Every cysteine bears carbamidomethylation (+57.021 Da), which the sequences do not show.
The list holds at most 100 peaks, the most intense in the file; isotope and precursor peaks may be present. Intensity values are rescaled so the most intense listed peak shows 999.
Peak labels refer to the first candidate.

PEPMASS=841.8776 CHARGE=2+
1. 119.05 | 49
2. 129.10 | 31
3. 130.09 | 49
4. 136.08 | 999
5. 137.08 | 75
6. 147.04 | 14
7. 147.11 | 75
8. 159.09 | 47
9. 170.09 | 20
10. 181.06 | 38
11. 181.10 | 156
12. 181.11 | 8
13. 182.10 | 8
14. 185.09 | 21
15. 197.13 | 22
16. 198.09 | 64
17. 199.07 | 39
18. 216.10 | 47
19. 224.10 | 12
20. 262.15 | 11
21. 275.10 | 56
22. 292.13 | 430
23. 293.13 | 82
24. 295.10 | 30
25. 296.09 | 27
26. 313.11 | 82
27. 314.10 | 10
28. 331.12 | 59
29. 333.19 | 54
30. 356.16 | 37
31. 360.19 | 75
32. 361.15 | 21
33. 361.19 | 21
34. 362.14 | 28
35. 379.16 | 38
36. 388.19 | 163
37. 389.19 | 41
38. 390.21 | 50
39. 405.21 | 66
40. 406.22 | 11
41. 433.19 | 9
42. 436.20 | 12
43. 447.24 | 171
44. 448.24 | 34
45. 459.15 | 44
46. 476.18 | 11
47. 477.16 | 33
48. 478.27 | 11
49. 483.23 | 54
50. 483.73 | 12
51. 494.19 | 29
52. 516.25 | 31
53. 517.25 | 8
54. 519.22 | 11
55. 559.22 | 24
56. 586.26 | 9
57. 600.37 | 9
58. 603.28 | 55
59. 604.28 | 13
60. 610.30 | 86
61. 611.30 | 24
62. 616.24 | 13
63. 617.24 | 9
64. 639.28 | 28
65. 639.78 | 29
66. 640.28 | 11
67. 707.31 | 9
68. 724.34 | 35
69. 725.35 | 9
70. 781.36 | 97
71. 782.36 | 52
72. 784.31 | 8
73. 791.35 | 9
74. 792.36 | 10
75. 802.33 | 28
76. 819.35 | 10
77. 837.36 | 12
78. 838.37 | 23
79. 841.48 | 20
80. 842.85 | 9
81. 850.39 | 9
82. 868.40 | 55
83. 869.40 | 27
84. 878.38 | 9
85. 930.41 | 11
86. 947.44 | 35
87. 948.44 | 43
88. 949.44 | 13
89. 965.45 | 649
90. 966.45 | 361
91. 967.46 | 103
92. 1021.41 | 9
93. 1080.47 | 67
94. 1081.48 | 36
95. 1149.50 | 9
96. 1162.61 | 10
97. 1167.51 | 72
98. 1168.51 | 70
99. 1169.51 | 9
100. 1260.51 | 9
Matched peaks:
y1-H2O: 129.10
y1-NH3: 130.09
immonium Y: 136.08
immonium Y+i: 137.08
y1: 147.11
immonium W: 159.09
int PS: 185.09
a2: 197.13
int QS-H2O: 198.09
int QS: 216.10
int YQ: 292.13
int YQ+i: 293.13
int QSD-H2O: 313.11
int QSD: 331.12
y2: 333.19
int PSGN: 356.16
a3: 360.19
int YQS-H2O: 361.15
a3+i: 361.19
int YQS: 379.16
b3: 388.19
b3+i: 389.19
y3: 390.21
int LYQ: 405.21
int LYQ+i: 406.22
y4: 447.24
y4+i: 448.24
y9^2: 483.23
y9^2+i: 483.73
int YQSD: 494.19
b4: 516.25
b4+i: 517.25
int PSGNY: 519.22
b5: 603.28
b5+i: 604.28
y5: 610.30
y5+i: 611.30
y12-H2O^2: 639.28
y12-H2O^2+i: 639.78
y12-H2O^2+2i: 640.28
y6-NH3: 707.31
y6: 724.34
y6+i: 725.35
y7: 781.36
y7+i: 782.36
y8-H2O: 850.39
y8: 868.40
y8+i: 869.40
y9-H2O: 947.44
y9: 965.45
y9+i: 966.45
y9+2i: 967.46
y10: 1080.47
y10+i: 1081.48
y11-H2O: 1149.50
y11: 1167.51
y11+i: 1168.51
y11+2i: 1169.51
Proposed sequence: (-17.03)-QLYQSDPSGNYGGWK, 99%
Modified residues: cyclisation to pyroglutamate on the N-terminus
Protein: Proteasome subunit alpha type-4 (PSMA4, P25789)
Position in protein: 146-160
Precursor neutral mass: 1681.741 Da
Order not fixed by the main ion series: Q1-Y3

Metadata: The sample is from Homo sapiens. Fragmentation by HCD.